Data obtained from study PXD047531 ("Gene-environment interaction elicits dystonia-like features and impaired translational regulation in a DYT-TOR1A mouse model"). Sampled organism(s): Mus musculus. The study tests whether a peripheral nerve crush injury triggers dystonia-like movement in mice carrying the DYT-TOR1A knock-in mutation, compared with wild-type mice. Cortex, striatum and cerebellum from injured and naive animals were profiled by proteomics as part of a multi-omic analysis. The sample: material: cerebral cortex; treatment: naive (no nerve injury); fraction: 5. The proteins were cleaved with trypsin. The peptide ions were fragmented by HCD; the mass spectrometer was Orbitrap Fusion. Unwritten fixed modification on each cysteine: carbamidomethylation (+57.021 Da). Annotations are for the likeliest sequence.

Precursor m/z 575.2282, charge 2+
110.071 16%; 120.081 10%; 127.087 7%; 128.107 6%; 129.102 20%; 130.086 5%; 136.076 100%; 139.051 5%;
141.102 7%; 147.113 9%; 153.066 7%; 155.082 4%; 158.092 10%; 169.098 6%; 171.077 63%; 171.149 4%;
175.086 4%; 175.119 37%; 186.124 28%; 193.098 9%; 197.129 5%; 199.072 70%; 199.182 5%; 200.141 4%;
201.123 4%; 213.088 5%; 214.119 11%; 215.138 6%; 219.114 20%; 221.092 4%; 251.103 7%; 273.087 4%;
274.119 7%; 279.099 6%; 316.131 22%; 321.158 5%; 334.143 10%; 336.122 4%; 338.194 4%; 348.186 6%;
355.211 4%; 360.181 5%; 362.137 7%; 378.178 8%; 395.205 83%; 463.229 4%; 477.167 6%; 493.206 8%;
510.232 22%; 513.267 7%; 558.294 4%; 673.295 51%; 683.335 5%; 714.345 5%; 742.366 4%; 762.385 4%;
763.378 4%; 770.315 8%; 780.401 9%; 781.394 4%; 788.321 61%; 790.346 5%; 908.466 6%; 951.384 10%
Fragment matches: 175.119 y1; 395.205 y3; 510.232 y4; 673.295 y5; 788.321 y6; 951.384 y7; 199.072 b2; 362.137 b3; 477.167 b4; 158.092 y1-17; 321.158 y2-17; 378.178 y3-17; 493.206 y4-17; 770.315 y6-18; 171.077 a2; 334.143 a3; 193.098 int(GY-28); 221.092 int(GY); 251.103 int(YD-28); 279.099 int(YD); 336.122 int(GYD); 136.076 Y immonium
Rank 1: (+26)-DGYDYDGYR
Reliability: good
Other candidates: none
Modifications: an acetaldehyde adduct on the N-terminus | Precursor mass error: +0.7 ppm | Matched intensity: 65% | From protein: Serine/arginine-rich splicing factor 1 (Srsf1, Q6PDM2)